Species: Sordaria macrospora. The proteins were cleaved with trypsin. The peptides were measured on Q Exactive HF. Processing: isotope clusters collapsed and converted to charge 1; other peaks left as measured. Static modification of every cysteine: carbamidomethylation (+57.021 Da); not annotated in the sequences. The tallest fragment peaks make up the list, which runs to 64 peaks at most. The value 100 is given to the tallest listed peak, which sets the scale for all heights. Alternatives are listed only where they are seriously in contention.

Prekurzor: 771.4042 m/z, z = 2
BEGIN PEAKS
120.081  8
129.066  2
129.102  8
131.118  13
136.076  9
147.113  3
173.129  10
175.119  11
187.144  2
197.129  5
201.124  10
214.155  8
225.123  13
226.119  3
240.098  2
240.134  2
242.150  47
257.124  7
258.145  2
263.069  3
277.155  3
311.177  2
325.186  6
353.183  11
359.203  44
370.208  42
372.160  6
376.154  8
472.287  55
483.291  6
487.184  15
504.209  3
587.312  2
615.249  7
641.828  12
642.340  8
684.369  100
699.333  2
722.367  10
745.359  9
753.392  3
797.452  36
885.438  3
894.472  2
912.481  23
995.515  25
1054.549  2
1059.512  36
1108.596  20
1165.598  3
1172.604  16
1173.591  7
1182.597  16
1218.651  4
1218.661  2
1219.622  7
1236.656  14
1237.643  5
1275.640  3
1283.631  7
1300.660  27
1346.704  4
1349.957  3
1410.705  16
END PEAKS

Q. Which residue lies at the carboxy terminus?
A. Arginine (R)

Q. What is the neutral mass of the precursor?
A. (m/z − 1.00728) × 2 = 1540.794 Da.

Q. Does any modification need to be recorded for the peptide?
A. Yes. Modification entry: oxidation on M5.

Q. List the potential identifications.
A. IQQIM(+15.99)DLPDLPSR - 99%

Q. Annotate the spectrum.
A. 175.119 y1, 359.203 y3, 472.287 y4, 587.312 y5, 684.369 y6, 797.452 y7, 912.481 y8, 1059.512 y9, 1172.604 y10, 1300.660 y11, 242.150 b2, 370.208 b3, 483.291 b4, 745.359 b6, 894.472 y8-H2O, 995.515 y9-CH4SO, 1108.596 y10-CH4SO, 1236.656 y11-CH4SO, 1283.631 y11-NH3, 641.828 y11-H2O 2+, 1410.705 y12-H2O, 225.123 b2-NH3, 353.183 b3-NH3, 1165.598 b10-H2O, 214.155 a2, 257.124 QQ internal, 263.069 M(+15.99)D internal, 376.154 IM(+15.99)D internal, 504.209 QIM(+15.99)D internal

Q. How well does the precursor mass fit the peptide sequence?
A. The mass error is +1.2 ppm, as the calculated m/z is 771.4032.

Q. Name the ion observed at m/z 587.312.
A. Assignment for m/z 587.312: y5, i.e. the last 5 residues (DLPSR), charge 1+.

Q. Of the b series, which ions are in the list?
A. b2, b3, b4 and b6.

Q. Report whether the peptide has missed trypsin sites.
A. It has none.